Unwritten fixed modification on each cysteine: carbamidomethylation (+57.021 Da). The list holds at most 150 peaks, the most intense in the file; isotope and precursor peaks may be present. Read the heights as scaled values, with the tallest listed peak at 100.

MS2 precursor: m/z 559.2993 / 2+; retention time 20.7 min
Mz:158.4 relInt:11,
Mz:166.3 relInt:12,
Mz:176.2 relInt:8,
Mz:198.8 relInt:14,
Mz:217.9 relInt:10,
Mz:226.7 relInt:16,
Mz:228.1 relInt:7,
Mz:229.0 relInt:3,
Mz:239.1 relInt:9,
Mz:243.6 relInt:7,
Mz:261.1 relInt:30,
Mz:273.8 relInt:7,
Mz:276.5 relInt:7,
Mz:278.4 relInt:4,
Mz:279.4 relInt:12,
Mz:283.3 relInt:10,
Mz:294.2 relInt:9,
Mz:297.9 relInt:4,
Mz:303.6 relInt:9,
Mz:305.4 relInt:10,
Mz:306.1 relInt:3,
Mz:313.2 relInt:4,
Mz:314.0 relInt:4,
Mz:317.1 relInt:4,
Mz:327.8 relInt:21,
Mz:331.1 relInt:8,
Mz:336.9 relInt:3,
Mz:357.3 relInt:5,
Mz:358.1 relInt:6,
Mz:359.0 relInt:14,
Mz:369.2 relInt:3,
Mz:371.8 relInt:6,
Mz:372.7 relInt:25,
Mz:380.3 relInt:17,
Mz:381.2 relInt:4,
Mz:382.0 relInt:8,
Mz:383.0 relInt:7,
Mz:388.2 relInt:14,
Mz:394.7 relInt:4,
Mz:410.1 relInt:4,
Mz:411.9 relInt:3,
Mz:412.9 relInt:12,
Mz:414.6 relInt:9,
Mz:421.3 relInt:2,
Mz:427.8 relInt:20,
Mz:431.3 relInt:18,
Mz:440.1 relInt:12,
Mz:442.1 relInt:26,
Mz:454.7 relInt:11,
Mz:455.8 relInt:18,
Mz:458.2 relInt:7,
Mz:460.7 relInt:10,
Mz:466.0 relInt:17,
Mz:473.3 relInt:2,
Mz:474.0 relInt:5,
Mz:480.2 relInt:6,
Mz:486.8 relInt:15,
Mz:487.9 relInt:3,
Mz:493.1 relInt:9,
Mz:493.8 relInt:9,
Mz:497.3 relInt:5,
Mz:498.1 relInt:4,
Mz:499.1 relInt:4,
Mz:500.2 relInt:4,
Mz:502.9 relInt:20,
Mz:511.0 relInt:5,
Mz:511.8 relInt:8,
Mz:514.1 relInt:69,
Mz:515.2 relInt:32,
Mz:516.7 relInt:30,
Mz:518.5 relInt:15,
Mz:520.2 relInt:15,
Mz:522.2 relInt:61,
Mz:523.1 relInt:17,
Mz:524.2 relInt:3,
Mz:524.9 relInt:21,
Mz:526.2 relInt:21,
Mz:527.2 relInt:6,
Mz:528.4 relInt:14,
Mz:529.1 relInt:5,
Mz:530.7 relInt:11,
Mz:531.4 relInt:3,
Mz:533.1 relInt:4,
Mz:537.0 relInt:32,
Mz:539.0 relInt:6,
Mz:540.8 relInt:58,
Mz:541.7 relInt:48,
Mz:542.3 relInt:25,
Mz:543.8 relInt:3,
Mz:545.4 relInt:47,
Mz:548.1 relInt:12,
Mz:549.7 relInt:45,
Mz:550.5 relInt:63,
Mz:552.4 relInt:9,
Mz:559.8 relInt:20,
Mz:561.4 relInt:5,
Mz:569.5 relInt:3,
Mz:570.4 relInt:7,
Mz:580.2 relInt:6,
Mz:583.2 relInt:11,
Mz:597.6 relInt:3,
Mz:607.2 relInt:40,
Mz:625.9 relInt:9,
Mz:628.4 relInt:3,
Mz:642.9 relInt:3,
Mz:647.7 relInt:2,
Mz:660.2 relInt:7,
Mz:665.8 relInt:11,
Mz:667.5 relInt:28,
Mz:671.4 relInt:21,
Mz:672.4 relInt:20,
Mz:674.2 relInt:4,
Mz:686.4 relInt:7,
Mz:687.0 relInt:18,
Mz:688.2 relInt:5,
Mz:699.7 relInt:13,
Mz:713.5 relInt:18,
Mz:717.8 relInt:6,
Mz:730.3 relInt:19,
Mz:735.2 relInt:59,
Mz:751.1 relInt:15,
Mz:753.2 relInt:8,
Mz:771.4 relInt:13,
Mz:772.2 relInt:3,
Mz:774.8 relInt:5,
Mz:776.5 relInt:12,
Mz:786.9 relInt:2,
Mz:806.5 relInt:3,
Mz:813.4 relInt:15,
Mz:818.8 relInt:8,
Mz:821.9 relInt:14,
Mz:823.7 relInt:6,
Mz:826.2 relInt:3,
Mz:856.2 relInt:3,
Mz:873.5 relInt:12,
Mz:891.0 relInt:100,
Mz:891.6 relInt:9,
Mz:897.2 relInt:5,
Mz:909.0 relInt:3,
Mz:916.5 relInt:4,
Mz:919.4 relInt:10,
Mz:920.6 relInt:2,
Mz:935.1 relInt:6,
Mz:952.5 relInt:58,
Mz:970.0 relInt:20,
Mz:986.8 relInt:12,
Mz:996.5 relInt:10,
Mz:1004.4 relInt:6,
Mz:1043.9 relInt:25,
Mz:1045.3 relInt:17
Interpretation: LLGVQSPEKM[+15.9949]
Estimated probability: 98%
Chemical formula: C48H84N12O16S
Mass error: -0.8 ppm
Backbone bonds with an ion: 6 of 9
Neutral mass: 1116.584 Da
Assigned peaks: 294.2 (y2), 520.2 (y4), 607.2 (y5), 735.2 (y6), 1004.4 (y9), 502.9 (y9(2+)), 952.5 (b9), 580.2 (b6-H2O), 550.5 (precursor-H2O(2+))

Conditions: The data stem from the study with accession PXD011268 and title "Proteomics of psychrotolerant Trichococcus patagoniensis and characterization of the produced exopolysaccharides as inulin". The sample was prepared from Trichococcus patagoniensis. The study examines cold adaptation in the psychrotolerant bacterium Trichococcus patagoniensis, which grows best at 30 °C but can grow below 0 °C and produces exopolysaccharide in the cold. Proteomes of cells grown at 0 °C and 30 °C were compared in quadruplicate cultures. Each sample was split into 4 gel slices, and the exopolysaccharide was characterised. The peptides result from digestion with trypsin. Data were collected with CID fragmentation on LTQ Orbitrap. The fragment scans are low resolution (about ±0.5 m/z).